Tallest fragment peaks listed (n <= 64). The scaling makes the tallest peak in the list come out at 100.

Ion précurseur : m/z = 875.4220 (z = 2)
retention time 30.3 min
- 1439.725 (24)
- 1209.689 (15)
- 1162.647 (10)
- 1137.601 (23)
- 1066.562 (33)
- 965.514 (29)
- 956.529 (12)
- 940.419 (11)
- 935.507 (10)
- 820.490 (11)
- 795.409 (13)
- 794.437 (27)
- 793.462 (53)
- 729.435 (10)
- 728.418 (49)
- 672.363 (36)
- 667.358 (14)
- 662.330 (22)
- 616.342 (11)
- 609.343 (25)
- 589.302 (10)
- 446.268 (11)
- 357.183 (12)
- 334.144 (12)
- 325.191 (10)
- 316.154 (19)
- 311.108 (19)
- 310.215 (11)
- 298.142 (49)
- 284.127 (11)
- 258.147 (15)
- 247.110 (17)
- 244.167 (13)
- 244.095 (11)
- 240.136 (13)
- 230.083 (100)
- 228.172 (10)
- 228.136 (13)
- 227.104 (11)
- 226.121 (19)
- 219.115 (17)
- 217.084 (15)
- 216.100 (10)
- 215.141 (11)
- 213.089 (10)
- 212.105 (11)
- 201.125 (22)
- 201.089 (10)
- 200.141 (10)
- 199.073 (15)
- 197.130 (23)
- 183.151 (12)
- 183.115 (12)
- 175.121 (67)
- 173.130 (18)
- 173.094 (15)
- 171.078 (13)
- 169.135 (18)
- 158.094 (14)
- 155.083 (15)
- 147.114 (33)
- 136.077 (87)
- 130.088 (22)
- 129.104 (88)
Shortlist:
* YM[Oxidation]SGGTATGDAISFTVR, probability 0.90
Mods: oxidation on M2 | Elemental formula: C74H116N20O27S | Calculated mass: 1748.8039 Da | Precursor mass error: +14.6 ppm | Matched intensity: 31% | Backbone bonds with an ion: 7 of 16 | Observed mass: 1748.829 Da
Labelled peaks: 136.077: imm(Y), 158.094: y1-NH3+, 175.121: y1+, 216.100: GGT internal, 244.095: GDA internal, 247.110: b2-CH4SO+, 311.108: b2+, 334.144: b3-CH4SO+, 357.183: GDAI internal, 609.343: y5+, 793.462: y7+, 965.514: y9+, 1066.562: y10+, 1137.601: y11+, 1439.725: y15+

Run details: Organisms in this study: Rattus norvegicus and Cavia porcellus. Digestion protease: trypsin. Which instrument and fragmentation? Q Exactive and HCD.